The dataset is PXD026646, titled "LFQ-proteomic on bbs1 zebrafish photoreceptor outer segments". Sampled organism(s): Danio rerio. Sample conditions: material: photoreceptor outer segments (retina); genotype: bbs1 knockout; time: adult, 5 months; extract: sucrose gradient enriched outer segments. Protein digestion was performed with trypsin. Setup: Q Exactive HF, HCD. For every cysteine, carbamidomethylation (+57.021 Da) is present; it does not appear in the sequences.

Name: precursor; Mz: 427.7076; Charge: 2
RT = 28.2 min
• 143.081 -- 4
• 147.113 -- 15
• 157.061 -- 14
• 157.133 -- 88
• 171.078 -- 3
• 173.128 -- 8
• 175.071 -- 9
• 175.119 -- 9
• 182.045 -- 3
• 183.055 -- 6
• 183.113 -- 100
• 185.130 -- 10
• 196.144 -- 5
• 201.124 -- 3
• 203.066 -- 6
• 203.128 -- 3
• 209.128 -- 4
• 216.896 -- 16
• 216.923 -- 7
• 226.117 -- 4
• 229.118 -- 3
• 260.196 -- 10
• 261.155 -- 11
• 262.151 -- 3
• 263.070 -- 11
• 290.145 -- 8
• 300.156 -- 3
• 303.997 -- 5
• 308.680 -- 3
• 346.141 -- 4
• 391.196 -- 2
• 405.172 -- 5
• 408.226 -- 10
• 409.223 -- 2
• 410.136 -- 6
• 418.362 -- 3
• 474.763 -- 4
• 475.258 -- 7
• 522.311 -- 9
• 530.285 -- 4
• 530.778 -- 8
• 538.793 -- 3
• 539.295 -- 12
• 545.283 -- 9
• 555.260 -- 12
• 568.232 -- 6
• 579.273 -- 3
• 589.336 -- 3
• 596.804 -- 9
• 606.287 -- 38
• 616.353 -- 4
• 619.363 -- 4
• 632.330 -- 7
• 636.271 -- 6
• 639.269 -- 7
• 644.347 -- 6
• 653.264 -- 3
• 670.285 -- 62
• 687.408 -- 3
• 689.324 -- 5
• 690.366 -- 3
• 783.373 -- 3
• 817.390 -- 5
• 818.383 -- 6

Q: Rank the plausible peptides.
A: AIDM(ox)FNK
Confidence: near certain, 99%

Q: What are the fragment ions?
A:
m/z 147.113: y1
m/z 261.155: y2
m/z 408.226: y3
m/z 555.260: y4
m/z 670.285: y5
m/z 783.373: y6
m/z 185.130: b2
m/z 300.156: b3
m/z 391.196: y3-NH3
m/z 606.287: y5-CH4SO
m/z 653.264: y5-NH3
m/z 157.133: a2
m/z 410.136: int. DM(ox)F